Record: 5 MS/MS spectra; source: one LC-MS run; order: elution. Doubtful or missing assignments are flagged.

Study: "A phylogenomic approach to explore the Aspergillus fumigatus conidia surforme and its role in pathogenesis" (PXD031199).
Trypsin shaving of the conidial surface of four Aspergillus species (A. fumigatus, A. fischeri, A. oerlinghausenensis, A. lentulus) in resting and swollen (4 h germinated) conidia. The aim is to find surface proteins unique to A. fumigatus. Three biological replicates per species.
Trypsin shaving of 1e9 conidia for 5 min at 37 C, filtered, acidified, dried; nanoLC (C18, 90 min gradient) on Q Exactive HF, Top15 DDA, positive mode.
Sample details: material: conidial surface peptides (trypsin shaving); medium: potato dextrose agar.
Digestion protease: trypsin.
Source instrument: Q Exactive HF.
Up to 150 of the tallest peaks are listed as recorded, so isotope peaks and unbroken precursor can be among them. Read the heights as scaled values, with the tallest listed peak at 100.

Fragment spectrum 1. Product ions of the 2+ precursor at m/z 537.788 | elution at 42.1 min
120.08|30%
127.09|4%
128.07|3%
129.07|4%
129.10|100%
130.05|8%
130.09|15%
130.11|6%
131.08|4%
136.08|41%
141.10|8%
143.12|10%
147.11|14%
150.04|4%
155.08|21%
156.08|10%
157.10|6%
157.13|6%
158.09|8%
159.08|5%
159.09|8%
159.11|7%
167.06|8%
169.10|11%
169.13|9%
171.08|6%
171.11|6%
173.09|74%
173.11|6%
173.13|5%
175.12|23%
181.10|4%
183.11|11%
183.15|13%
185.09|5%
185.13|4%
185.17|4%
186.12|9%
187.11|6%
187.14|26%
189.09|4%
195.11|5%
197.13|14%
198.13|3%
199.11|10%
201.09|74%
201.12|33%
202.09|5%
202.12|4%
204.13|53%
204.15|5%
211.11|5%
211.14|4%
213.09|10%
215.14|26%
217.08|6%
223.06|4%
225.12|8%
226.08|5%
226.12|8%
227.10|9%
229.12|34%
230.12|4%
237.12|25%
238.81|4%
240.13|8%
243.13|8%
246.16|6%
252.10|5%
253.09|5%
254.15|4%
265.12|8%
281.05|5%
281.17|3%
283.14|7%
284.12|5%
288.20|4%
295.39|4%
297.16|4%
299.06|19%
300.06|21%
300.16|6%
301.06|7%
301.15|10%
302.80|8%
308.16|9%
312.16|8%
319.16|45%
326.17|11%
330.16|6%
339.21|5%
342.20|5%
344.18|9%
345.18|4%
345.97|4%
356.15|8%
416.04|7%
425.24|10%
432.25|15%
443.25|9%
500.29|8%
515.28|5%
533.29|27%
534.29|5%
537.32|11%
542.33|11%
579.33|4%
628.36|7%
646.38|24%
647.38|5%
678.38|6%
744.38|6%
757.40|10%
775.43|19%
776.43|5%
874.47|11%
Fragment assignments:
mz,ion
129.10,y1-H2O
201.09,b2
173.09,a2
204.13,y2
319.16,y3
533.29,y5
646.38,y6
775.43,y7
432.25,y4
130.09,y1-NH3
147.11,y1
326.17,ELT-H2O internal
301.15,y3-H2O
186.12,y2-H2O
344.18,ELT internal
443.25,VELT internal
312.16,TID-H2O internal
130.11,y1-H2O iso1
330.16,TID internal
300.16,b3
187.11,y2-NH3
342.20,VEL internal
202.09,b2 iso1
515.28,y5-H2O
776.43,y7 iso1
647.38,y6 iso1
345.18,ELT internal iso1
Suggested sequence: AEVELTIDGK
Match confidence: secure, 99%
Matched intensity: 41% | Cleavages seen: 8 of 9 | Peptide ends: one end was not made by the enzyme

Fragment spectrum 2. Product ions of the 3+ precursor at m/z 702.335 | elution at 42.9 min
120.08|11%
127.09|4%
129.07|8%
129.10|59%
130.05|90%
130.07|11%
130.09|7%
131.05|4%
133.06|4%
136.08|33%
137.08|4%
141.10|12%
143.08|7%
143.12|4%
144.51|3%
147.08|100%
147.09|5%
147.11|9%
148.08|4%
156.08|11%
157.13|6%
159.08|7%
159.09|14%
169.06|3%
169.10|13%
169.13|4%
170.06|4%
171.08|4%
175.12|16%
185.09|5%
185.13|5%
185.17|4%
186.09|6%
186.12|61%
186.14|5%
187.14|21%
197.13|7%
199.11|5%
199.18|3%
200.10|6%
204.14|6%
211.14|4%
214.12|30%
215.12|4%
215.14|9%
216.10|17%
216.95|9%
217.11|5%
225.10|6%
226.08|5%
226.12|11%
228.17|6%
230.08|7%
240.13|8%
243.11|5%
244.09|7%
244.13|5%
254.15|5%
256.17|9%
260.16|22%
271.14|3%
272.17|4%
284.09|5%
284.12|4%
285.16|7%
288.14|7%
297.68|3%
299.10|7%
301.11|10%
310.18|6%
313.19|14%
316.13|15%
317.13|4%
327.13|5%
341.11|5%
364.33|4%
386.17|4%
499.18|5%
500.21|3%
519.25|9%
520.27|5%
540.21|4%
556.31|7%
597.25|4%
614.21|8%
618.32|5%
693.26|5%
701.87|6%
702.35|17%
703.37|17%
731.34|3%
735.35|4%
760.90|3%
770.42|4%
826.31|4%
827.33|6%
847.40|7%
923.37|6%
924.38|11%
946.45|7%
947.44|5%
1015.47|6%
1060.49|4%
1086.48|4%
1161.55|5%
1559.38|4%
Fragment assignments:
mz,ion
147.08,y1
130.05,y1-NH3
186.12,a2
214.12,b2
260.16,y2
313.19,b3
120.08,Imm-F
301.11,ADN internal
129.07,y1-H2O
946.45,b9
556.31,b5
244.09,GAD internal
200.10,AAG internal
1161.55,b11
1060.49,b10
131.05,y1-NH3 iso1
148.08,y1 iso1
271.14,AAGA internal
Suggested sequence: NVVKDFGADNTGQNDAAGAIQ
Match confidence: probable, 90%
Matched intensity: 37% | Cleavages seen: 8 of 20 | Peptide ends: one end was not made by the enzyme

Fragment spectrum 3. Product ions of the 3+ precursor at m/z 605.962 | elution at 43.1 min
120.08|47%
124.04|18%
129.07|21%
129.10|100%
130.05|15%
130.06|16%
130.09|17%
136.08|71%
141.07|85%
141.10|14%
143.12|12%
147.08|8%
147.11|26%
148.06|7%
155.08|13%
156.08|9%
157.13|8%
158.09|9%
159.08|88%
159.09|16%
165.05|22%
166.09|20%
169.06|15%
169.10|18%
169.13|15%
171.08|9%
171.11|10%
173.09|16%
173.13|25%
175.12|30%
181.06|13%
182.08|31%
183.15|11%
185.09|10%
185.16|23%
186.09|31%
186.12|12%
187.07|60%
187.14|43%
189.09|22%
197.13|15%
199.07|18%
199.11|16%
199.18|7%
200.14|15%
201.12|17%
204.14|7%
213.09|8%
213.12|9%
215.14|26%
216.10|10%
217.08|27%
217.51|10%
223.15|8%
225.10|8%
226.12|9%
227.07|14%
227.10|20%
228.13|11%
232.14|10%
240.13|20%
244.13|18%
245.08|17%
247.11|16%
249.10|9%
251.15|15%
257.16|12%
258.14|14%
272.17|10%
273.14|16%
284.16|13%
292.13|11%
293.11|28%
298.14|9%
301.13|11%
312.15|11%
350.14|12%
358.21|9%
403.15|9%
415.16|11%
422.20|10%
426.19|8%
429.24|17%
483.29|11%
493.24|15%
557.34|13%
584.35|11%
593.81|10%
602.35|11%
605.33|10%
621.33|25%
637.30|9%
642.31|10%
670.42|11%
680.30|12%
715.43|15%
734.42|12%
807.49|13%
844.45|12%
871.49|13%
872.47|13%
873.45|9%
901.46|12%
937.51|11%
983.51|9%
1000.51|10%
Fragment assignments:
mz,ion
129.10,y1-H2O
159.08,a2
187.07,b2
147.11,y1
621.33,y5
130.09,y1-NH3
429.24,y4-CH4SO
159.09,Imm-W
169.06,b2-H2O
493.24,y4
258.14,y2-NH3
871.49,y7
557.34,y5-CH4SO
257.16,y2-H2O
734.42,y6
670.42,y6-CH4SO
593.81,y9^2+
1000.51,y8
422.20,y3
642.31,y10-NH3^2+
358.21,y3-CH4SO
983.51,y8-NH3
403.15,b4
Suggested sequence: GEDTLNWEHLKAM(ox)QK
Match confidence: secure, 99%
Matched intensity: 28% | Cleavages seen: 10 of 14 | Peptide ends: one end was not made by the enzyme

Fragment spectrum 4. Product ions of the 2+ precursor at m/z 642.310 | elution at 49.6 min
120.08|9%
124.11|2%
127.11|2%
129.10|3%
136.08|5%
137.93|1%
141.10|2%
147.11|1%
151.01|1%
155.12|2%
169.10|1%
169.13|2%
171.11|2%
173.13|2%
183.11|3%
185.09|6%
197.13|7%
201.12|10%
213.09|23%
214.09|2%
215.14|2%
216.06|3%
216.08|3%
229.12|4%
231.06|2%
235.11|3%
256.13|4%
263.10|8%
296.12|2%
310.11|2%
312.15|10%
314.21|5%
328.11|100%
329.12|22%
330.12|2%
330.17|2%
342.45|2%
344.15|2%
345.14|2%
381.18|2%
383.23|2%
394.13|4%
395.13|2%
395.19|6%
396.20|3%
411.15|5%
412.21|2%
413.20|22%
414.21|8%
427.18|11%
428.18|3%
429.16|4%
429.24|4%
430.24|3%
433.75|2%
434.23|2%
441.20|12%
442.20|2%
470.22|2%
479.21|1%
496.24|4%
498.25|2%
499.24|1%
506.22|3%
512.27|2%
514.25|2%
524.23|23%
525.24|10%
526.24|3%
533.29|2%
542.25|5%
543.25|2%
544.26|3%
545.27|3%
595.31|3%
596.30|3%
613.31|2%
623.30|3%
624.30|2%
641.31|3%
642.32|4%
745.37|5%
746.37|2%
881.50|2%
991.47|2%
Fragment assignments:
mz,ion
120.08,Imm-F
263.10,b2
136.08,Imm-Y
745.37,y7
235.11,a2
129.10,y1-H2O
434.23,y4
533.29,y5
330.17,y3-NH3
147.11,y1
Suggested sequence: FDLYPDVSAEK
Match confidence: favoured, 65%

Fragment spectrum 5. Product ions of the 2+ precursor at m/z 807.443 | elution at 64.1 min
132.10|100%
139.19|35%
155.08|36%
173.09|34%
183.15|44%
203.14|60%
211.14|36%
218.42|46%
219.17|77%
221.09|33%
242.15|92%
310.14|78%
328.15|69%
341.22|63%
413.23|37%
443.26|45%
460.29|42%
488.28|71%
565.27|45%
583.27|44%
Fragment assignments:
mz,ion
132.10,y1
242.15,b3
310.14,TPE-H2O internal
488.28,b5
328.15,TPE internal
341.22,b4
203.14,y2
460.29,a5
Suggested sequence: AGIVFVGPTPETIEAL
Match confidence: probable, 90%
Matched intensity: 53% | Cleavages seen: 5 of 15 | Peptide ends: one end was not made by the enzyme